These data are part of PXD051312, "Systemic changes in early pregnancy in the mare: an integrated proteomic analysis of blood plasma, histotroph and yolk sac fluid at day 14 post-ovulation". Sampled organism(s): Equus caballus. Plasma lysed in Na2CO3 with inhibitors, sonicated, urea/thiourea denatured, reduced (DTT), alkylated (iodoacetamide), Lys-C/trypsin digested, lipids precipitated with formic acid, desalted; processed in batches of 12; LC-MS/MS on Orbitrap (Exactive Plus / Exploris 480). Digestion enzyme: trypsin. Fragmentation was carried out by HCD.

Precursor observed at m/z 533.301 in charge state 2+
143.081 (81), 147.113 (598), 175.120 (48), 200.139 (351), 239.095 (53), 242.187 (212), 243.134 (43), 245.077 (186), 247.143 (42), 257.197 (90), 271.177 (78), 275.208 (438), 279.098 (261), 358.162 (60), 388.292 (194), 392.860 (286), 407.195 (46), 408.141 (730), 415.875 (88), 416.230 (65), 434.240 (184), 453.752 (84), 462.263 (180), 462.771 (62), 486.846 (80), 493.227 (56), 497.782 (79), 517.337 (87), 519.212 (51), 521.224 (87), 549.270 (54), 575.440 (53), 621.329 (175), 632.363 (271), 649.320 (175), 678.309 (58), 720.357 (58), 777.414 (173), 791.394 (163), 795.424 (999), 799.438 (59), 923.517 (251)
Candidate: AAKYDEIKK, probability 99%
Elemental formula: C48H80N12O15 | Matched intensity: 83% | Precursor neutral mass: 1064.587 Da
Fragment ions: y6 = 795.424; internal YDE = 408.141; y1 = 147.113; y2 = 275.208; internal AK = 200.139; y5 = 632.363; internal YD = 279.098; y7 = 923.517; internal IK = 242.187; y3 = 388.292; internal DE = 245.077; b4 = 434.240; y7(2+) = 462.263; y6-18 = 777.414; b7 = 791.394; y2-18 = 257.197; internal YDEI = 521.224; y4 = 517.337; y7-17(2+) = 453.752; b2 = 143.081; y8(2+) = 497.782; b3 = 271.177; b4-18 = 416.230; internal DEI = 358.162; b6 = 678.309; b5 = 549.270; internal KYD = 407.195; internal EI = 243.134